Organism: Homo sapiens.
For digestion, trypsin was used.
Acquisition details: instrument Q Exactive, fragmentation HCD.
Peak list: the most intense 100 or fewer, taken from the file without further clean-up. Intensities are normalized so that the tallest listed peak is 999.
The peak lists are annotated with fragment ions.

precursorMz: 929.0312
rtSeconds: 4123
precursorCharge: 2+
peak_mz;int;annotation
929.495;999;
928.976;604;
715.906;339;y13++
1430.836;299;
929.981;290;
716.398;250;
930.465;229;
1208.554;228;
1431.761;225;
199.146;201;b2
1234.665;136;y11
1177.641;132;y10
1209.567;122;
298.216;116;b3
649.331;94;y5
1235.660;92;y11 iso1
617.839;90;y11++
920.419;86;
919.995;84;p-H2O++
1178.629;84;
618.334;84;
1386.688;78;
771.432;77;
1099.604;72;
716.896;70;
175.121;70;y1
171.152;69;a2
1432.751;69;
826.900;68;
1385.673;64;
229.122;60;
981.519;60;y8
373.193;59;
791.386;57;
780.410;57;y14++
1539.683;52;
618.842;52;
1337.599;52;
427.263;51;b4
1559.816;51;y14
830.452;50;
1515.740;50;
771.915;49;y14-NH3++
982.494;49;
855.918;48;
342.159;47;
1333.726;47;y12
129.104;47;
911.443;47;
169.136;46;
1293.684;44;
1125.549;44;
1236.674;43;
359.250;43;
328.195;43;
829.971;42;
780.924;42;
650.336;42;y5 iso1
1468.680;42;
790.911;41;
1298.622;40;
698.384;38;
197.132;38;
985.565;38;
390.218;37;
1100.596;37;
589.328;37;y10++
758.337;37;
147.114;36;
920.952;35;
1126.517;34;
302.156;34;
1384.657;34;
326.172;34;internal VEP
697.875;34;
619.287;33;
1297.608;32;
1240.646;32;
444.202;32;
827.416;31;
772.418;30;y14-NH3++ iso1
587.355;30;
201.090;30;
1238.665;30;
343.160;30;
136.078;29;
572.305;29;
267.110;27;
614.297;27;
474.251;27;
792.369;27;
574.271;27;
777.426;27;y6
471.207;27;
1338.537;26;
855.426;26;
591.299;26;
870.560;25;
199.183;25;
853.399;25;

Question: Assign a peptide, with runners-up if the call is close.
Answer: VVVEPVGPVGFKPETFR
Assignment confidence: 99%
Other contenders: none found

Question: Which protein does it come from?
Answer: Large ribosomal subunit protein mL37 (MRPL37, Q9BZE1), residues 396 to 412.

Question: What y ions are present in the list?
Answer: y1, y5, y6, y8, y10, y11, y12, y13 and y14.

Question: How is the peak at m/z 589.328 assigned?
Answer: The signal at m/z 589.328 corresponds to y10++, namely the last 10 residues (PVGFKPETFR), charge 2+.

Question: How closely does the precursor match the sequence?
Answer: A theoretical m/z of 929.0171 puts the error at +15.2 ppm.